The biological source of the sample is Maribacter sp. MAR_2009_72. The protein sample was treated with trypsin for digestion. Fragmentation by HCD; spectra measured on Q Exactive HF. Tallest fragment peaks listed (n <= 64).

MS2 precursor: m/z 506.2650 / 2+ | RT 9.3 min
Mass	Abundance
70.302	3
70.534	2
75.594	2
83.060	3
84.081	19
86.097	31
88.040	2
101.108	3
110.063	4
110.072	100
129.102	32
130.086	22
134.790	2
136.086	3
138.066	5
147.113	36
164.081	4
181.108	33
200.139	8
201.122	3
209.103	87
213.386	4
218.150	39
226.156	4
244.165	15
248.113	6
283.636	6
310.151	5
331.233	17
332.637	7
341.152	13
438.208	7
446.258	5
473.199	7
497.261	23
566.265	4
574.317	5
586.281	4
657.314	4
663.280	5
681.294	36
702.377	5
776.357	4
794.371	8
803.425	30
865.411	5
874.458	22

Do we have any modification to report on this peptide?
No, none to report.

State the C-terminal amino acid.
Lysine [K].

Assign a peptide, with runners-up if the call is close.
HATQQDIAK (high)

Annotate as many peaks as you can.
* 84.081 = Imm-K-NH3
* 86.097 = Imm-L/I
* 88.040 = Imm-D
* 101.108 = Imm-K
* 110.072 = Imm-H
* 129.102 = y1-H2O
* 130.086 = y1-NH3
* 147.113 = y1
* 181.108 = a2
* 200.139 = y2-H2O
* 201.122 = y2-NH3
* 209.103 = b2
* 218.150 = y2
* 283.636 = b5++
* 310.151 = b3
* 331.233 = y3
* 332.637 = b6-NH3++
* 341.152 = b6++
* 438.208 = b4
* 446.258 = y4
* 473.199 = int. TQQD
* 497.261 = precursor-H2O++
* 566.265 = b5
* 574.317 = y5
* 663.280 = b6-H2O
* 681.294 = b6
* 702.377 = y6
* 776.357 = b7-H2O
* 794.371 = b7
* 803.425 = y7
* 865.411 = b8
* 874.458 = y8

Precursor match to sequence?
We calculate m/z 506.2645, so the error is +0.9 ppm.

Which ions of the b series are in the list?
b2, b3, b4, b5, b6, b7 and b8.